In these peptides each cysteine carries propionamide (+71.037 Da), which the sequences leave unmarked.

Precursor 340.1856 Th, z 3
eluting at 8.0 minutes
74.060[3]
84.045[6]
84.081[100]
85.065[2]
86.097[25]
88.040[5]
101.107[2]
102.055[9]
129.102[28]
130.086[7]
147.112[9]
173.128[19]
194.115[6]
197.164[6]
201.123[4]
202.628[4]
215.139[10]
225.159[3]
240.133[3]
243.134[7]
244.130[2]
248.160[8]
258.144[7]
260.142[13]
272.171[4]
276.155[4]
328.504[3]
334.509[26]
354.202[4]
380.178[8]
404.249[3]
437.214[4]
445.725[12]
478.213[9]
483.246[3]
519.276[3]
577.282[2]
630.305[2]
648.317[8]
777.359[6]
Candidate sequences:
  KLEEDKEK 99%
Elemental formula: C43H75N11O17 | Calculated monoisotopic mass: 1017.5342 Da | Bonds covered: 7 of 7 | Species: Bos taurus | Order not shown by the fragments: none
Ion assignments: 147.112 y1; 74.060 y1^2; 276.155 y2; 404.249 y3; 202.628 y3^2; 519.276 y4; 260.142 y4^2; 648.317 y5; 777.359 y6; 445.725 y7^2; 129.102 y1-H2O; 130.086 y1-NH3; 258.144 y2-H2O; 194.115 y3-NH3^2; 630.305 y5-H2O; 380.178 y6-H2O^2; 437.214 y7-NH3^2; 225.159 b2-NH3; 354.202 b3-NH3; 483.246 b4-NH3; 101.107 a1; 334.509 precursor-NH3^3; 215.139 int. LE-CO; 243.134 int. LE; 244.130 int. DK; 84.045 immonium E-H2O; 84.081 immonium K-NH3; 86.097 immonium L/I; 88.040 immonium D; 102.055 immonium E

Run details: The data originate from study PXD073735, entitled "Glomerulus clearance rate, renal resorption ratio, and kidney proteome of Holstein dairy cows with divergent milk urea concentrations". The origin of the sample is Bos taurus. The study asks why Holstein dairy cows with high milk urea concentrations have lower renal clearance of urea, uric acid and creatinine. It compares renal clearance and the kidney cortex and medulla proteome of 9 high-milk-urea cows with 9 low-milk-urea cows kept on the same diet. Sample details: strain: German Holstein; material: kidney cortex and medulla; medium: total mixed ration, 15% crude protein. Enzyme used for proteolysis: trypsin. The spectra were recorded on Q Exactive HF.